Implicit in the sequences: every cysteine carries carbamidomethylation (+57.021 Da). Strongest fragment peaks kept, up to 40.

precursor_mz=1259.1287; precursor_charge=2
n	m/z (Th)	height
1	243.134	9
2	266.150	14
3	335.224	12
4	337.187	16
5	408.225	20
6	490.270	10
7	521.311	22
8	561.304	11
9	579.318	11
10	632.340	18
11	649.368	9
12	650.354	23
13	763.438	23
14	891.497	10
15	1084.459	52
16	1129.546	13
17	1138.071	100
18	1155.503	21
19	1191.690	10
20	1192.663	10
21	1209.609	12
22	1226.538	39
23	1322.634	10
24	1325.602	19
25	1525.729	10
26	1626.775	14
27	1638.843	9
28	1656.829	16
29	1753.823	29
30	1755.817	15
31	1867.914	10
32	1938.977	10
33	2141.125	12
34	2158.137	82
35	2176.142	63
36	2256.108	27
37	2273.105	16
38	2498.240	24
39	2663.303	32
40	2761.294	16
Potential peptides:
1. ELPPAAAIGATSLVAAPHSSSSS[Phospho]PSK[Label:2H(4)] | 0.35
2. ELPPAAAIGATSLVAAPHS[Phospho]SSSSPSK[Label:2H(4)] | 0.15
3. ELPPAAAIGATSLVAAPHSSS[Phospho]SSPSK[Label:2H(4)] | 0.15
4. ELPPAAAIGATSLVAAPHSS[Phospho]SSSPSK[Label:2H(4)] | 0.10
5. something else | 0.25
Too few site-determining ions to place the modification firmly.
Precursor neutral mass: 2516.243 Da
Assigned peaks (best match):
m/z 243.13: b2
m/z 266.15: int. PPA
m/z 335.22: y3
m/z 337.19: int. PPAA
m/z 408.23: int. PPAAA
m/z 490.27: b5-H2O
m/z 521.31: int. PPAAAI
m/z 561.30: b6-H2O
m/z 579.32: b6
m/z 632.34: b7-H2O
m/z 650.35: b7
m/z 763.44: b8
m/z 891.50: b10
m/z 1084.46: y10
m/z 1138.07: y24++
m/z 1155.50: y11
m/z 1192.66: b13
m/z 1226.54: y12
m/z 1325.60: y13
m/z 1525.73: y15
m/z 1626.78: y16
m/z 1867.91: y19

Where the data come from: The sample material stems from Homo sapiens. Proteolysis was carried out with trypsin. MS instrument: Q Exactive HF-X. Where isotope peaks gave a fragment's charge, it was converted to its singly charged m/z.